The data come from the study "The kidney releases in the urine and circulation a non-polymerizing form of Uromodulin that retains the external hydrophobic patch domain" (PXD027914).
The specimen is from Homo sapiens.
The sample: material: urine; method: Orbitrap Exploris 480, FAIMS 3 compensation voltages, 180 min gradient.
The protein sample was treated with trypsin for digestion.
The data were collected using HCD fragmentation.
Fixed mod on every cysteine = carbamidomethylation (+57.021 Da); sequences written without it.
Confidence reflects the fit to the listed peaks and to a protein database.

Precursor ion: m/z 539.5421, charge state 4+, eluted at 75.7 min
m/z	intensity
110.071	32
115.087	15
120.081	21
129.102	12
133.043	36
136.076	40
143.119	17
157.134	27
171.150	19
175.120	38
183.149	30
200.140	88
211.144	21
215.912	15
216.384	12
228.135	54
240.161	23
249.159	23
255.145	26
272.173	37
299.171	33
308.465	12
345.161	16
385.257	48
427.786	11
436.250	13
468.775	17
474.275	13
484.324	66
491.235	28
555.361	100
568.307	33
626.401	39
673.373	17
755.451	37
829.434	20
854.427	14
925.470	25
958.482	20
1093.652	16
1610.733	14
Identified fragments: 555.361 -> y5, 200.140 -> a2, 484.324 -> y4, 228.135 -> b2, 385.257 -> y3, 626.401 -> y6, 175.120 -> y1, 755.451 -> y7, 272.173 -> y2, 133.043 -> imm(C(cam)), 299.171 -> b3, 110.071 -> imm(H), 183.149 -> int(PL-28), 491.235 -> int(PANHA), 255.145 -> y2-17, 211.144 -> int(PL), 1093.652 -> y10, 345.161 -> int(ALC), 854.427 -> b8
First choice: NLALCPANHAPLQEAAVIPR
Certainty: near certain, 99%
Monoisotopic mass: 2154.1368 Da | Bond coverage: 11 of 19 | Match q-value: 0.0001 | Precursor neutral mass: 2154.139 Da | Order not fixed by the main ion series: N1-L2, L4-N8, H9-A10, P11-Q13